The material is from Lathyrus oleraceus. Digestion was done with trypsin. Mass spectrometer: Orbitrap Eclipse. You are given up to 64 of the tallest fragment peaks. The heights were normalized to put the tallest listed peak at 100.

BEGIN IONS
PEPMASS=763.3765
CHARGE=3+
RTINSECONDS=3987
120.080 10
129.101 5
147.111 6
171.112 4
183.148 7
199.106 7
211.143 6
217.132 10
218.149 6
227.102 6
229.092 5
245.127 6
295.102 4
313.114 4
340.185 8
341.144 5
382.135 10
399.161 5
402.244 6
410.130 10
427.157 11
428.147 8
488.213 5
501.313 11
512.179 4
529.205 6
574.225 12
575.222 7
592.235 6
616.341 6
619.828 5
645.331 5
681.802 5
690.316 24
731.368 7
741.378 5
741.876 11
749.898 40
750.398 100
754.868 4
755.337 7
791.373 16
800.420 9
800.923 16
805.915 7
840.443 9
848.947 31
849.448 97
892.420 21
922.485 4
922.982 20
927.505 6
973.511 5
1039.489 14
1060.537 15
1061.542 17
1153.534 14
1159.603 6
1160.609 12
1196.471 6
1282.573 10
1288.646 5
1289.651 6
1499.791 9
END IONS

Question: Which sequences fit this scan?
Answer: ESNNFPTPLEVSNKDDVAVGR
Estimated confidence: 0.99

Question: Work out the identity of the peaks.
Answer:
F immonium 120.080
b3-H2O 313.114
int. PLE 340.185
y4 402.244
b4-H2O 427.157
y5 501.313
b5-H2O 574.225
b5 592.235
y6 616.341
y7 731.368
y14-NH3²⁺ 741.378
y14²⁺ 749.898
y15²⁺ 800.420
y15²⁺+i 800.923
y16²⁺ 848.947
y17²⁺ 922.485
y9 973.511
y10 1060.537
y10+i 1061.542
y11 1159.603
y12 1288.646
y12+i 1289.651

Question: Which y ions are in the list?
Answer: y4, y5, y6, y7, y9, y10, y11, y12, y14, y15, y16 and y17.

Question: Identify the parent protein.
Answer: aspartate-semialdehyde dehydrogenase (KIW84_070154, A0A9D4VFF3, Pisum sativum), residues 319 to 339.

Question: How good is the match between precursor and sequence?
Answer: That is an error of -0.2 ppm, since the calculated m/z is 763.3766.

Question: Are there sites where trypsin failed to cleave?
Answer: Yes: after K14 (1 in all).